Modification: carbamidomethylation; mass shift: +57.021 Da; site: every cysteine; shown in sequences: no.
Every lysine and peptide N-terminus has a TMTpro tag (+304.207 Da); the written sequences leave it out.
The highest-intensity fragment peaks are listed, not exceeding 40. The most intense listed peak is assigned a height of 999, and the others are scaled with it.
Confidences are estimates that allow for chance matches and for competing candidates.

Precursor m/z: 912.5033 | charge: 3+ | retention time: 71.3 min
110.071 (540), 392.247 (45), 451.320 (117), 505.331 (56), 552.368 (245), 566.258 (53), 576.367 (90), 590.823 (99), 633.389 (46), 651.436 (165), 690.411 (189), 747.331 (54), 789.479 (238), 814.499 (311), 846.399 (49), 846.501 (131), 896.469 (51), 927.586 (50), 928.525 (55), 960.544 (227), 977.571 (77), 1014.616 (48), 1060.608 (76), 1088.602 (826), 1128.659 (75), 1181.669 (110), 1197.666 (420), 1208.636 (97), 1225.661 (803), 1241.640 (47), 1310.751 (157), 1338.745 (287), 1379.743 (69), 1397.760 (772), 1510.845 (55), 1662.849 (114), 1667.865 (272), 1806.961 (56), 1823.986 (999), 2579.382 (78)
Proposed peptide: SIAGGVGNQHIPGDNSIYVTK
Posterior probability: 0.99
Modified residues: only the fixed ones | Molecular formula: C108[13C]14H197N29[15N]4O37 | Bond coverage: 18 of 20 | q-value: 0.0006 | Neutral mass: 2734.488 Da | Specificity: one end was not made by the enzyme | Stretches of unproven order: P12-D14
Ions assigned:
110.071 540 Imm-H
392.247 45 b1
451.320 117 y1
505.331 56 b2
552.368 245 y2
566.258 53 ?
576.367 90 b3
590.823 99 ?
633.389 46 b4
651.436 165 y3
690.411 189 b5
747.331 54 ?
789.479 238 b6
814.499 311 y4
846.399 49 ?
846.501 131 b7
896.469 51 ?
927.586 50 y5
928.525 55 ?
960.544 227 b8
977.571 77 ?
1014.616 48 y6
1060.608 76 a9
1088.602 826 b9
1128.659 75 y7
1181.669 110 ?
1197.666 420 a10
1208.636 97 b10-NH3
1225.661 803 b10
1241.640 47 ?
1310.751 157 a11
1338.745 287 b11
1379.743 69 y10-H2O
1397.760 772 y10
1510.845 55 y11
1662.849 114 ?
1667.865 272 ?
1806.961 56 ?
1823.986 999 ?
2579.382 78 ?

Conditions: The specimen is from Rattus norvegicus. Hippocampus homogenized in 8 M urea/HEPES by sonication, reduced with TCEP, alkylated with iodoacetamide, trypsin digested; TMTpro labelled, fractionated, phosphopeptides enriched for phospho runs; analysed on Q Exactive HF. Experimental condition: material: hippocampus; time: young adult (8 weeks old at start); tmt mix: ethanol gavage and water gavage rats; fraction: 5. For digestion, trypsin was used. Instrument used: Q Exactive HF.